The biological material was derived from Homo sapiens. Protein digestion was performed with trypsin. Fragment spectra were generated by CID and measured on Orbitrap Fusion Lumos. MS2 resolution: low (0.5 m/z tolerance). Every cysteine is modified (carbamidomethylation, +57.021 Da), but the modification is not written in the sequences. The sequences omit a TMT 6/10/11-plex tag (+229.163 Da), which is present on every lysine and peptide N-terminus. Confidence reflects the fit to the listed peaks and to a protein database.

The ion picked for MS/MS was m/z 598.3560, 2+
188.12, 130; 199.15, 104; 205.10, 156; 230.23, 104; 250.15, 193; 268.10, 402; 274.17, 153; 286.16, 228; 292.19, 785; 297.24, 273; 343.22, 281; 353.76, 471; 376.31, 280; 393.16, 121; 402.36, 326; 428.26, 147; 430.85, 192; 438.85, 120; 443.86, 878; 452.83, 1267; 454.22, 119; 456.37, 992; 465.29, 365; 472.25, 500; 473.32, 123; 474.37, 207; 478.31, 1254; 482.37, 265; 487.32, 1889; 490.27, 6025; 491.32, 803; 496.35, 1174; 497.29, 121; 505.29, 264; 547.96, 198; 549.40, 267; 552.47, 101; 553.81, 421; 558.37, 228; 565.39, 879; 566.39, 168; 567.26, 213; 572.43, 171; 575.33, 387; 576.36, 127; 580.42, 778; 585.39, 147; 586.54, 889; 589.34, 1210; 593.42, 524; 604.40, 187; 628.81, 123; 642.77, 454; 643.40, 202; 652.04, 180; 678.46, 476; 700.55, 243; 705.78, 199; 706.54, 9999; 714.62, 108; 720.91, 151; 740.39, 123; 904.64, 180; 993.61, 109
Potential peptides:
1) ILHLPTSW | 99%
Modified residues: only the fixed ones
Elemental formula: C55[13C]4H91N12[15N]O13
Intensity explained: 72%
Bonds covered: 6 of 7
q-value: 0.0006
From protein: Dipeptidyl peptidase 1 (CTSC, P53634)
Organism: Homo sapiens
Precursor neutral mass: 1194.697 Da
Order taken from the database: P5-T6
Interpreted peaks: 292.19 [y2]; 490.27 [y4]; 343.22 [b1]; 456.37 [b2]; 593.42 [b3]; 706.54 [b4]; 353.76 [b4(2+)]; 452.83 [b6(2+)]; 496.35 [b7(2+)]; 472.25 [y4-H2O]; 575.33 [b3-H2O]; 443.86 [b6-H2O(2+)]; 487.32 [b7-H2O(2+)]; 565.39 [a3]; 678.46 [a4]; 589.34 [p-H2O(2+)]; 473.32 [y4-H2O+i]; 491.32 [y4+i]; 576.36 [b3-H2O+i]